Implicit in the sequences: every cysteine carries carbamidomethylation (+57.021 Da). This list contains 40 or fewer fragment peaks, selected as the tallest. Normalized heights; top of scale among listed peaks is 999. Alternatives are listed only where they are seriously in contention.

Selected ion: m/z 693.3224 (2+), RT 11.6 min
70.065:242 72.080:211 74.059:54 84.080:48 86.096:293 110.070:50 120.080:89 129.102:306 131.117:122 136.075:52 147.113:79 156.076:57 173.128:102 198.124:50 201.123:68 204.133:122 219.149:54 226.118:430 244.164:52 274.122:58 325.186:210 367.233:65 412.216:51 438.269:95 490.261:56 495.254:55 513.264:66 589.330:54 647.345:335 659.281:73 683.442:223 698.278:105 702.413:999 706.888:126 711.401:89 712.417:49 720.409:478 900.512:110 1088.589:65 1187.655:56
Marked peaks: no ion series assigned
Peptide candidates: not identified

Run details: Enzyme: trypsin. Run on 6550 iFunnel Q-TOF LC/MS.